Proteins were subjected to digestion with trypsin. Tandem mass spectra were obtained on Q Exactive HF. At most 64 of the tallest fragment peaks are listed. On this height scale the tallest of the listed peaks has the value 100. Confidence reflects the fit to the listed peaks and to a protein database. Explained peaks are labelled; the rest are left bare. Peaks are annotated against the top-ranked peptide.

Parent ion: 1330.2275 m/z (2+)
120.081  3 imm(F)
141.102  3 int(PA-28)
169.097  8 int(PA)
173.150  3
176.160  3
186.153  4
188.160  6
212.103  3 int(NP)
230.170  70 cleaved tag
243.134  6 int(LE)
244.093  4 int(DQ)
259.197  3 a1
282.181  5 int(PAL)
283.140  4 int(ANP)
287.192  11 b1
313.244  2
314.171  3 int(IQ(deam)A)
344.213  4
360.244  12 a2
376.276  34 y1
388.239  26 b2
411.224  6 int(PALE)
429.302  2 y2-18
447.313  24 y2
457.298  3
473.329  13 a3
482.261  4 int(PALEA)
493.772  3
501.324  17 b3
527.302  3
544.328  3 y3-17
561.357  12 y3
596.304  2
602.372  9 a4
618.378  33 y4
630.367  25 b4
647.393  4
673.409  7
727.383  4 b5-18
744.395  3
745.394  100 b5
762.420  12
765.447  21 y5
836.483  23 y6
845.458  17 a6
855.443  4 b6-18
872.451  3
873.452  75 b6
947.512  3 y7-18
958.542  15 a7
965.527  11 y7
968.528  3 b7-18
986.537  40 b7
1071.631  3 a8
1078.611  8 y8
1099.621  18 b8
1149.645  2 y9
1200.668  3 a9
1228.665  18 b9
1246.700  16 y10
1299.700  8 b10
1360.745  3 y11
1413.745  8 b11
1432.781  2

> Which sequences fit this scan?
(tmt)-GTLEDQIIQ(deam)ANPALEAFGNAK(tmt) (99%)

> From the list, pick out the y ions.
y1, y2, y3, y4, y5, y6, y7, y8, y9, y10 and y11.

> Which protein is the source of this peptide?
Myosin-6 (Myh6, Q02566), residues 215 to 235; it is shared, with other genes numbering 1.

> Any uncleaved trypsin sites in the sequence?
Count: 0.